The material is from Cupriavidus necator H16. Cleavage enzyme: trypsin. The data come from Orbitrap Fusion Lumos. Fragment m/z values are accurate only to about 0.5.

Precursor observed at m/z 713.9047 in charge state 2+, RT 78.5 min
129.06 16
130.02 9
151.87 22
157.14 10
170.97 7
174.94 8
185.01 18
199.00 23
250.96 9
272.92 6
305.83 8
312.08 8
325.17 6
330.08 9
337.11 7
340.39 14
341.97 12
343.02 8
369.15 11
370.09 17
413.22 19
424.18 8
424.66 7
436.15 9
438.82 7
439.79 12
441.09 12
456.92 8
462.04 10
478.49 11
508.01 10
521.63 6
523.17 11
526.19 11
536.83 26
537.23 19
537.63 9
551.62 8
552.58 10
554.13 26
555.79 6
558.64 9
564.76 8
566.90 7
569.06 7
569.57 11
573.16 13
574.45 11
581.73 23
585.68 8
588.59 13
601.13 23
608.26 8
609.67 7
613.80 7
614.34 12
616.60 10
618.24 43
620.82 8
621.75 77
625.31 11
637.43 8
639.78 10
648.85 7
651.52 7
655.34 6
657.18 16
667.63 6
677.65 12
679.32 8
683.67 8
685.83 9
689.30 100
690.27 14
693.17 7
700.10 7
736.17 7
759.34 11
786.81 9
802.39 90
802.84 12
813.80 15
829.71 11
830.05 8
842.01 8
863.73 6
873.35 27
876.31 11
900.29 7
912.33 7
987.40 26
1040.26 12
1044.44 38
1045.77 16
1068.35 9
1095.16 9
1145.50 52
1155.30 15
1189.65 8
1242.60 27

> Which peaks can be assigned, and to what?
174.94 [y1], 185.01 [b2], 526.19 [a6], 537.23 [b6-NH3], 554.13 [b6], 573.16 [y12^2], 608.26 [b7-NH3], 618.24 [y6], 621.75 [y13^2], 625.31 [b7], 689.30 [y7], 690.27 [y7+i], 802.39 [y8], 873.35 [y9], 987.40 [y10], 1044.44 [y11], 1145.50 [y12], 1242.60 [y13]

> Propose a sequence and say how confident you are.
- LAPTGNALATATAVR (confidence 0.99)

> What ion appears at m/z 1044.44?
The m/z 1044.44 peak is y11, meaning the last 11 residues (GNALATATAVR), charge 1+.

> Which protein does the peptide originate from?
Efflux pump membrane transporter (acrB7b, Q0K5D5), residues 293 to 307.

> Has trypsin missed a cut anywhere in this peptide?
There are none.

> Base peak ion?
The signal at m/z 689.30 is annotated y7: the last 7 residues (ATATAVR), charge 1+.